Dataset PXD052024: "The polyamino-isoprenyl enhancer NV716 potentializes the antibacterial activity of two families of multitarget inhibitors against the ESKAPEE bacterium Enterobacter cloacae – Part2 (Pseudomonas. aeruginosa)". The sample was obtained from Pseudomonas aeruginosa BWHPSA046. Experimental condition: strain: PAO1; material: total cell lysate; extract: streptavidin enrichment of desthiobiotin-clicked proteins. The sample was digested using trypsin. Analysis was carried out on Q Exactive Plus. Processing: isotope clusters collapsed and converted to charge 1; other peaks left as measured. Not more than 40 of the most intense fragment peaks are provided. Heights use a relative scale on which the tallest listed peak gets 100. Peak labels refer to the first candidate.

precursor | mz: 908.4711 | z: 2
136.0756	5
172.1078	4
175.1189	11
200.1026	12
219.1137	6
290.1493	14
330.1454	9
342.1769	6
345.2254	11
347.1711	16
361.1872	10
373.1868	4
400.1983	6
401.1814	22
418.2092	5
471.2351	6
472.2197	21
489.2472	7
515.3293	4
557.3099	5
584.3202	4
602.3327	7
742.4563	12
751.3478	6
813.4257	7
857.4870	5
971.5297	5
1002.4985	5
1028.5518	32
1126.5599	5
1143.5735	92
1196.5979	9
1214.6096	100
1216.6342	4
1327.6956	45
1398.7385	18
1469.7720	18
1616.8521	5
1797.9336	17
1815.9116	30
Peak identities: y1 at 175.1189, y3 at 345.2254, y5 at 515.3293, y7 at 742.4563, y8 at 857.4870, y9 at 971.5297, y10 at 1028.5518, y11 at 1143.5735, y12 at 1214.6096, y13 at 1327.6956, y14 at 1398.7385, y15 at 1469.7720, y16 at 1616.8521, b2 at 200.1026, b3 at 347.1711, b4 at 418.2092, b5 at 489.2472, b6 at 602.3327, y11-NH3 at 1126.5599, y12-H2O at 1196.5979, b3-NH3 at 330.1454, b4-H2O at 400.1983, b4-NH3 at 401.1814, b5-H2O at 471.2351, b5-NH3 at 472.2197, b6-H2O at 584.3202, a2 at 172.1078, internal AF at 219.1137, internal AFA at 290.1493, internal AFAA at 361.1872
Putative peptide: QAFAALAN[+0.9840]GNDNLAVAVR
Posterior probability: 99%
PTMs: deamidation on N8 | Molecular formula: C78H126N24O26 | Monoisotopic mass: 1814.9275 Da | Explained intensity: 85% | Observed mass: 1814.928 Da | Order not fixed by the main ion series: Q1-A2, N12-L13, A14-V15, A16-V17